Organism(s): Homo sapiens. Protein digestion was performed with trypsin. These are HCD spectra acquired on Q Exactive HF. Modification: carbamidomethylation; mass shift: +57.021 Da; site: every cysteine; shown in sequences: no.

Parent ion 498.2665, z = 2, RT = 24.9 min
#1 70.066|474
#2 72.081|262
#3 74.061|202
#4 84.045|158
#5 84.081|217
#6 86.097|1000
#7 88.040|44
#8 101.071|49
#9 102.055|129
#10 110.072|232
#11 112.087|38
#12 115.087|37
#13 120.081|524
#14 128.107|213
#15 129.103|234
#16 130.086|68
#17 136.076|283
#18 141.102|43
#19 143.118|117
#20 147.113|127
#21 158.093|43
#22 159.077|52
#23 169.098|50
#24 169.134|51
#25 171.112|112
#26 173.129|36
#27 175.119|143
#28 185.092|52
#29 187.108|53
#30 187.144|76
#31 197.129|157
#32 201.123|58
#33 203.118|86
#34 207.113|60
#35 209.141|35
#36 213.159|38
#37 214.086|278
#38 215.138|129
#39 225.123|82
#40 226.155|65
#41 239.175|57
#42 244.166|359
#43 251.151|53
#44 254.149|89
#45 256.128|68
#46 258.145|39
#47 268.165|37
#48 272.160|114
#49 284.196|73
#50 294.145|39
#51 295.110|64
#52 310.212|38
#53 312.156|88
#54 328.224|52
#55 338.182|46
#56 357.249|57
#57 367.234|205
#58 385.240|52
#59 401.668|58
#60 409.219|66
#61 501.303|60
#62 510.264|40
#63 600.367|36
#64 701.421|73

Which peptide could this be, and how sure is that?
1) FM[+15.9949]TVSGLPK (99%)

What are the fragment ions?
m/z 70.066: imm P
m/z 72.081: imm V
m/z 74.061: imm T
m/z 84.081: imm K-NH3
m/z 86.097: imm L/I
m/z 120.081: imm F
m/z 129.103: y1-H2O
m/z 130.086: y1-NH3
m/z 147.113: y1
m/z 226.155: y2-H2O
m/z 244.166: y2
m/z 251.151: y5(2+)
m/z 258.145: SGL internal
m/z 268.165: GLP internal
m/z 295.110: b2
m/z 357.249: y3
m/z 501.303: y5
m/z 600.367: y6
m/z 701.421: y7

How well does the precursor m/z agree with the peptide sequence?
The calculated value is m/z 498.2652, and the resulting error is +2.7 ppm.

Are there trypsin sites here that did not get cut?
No missed sites.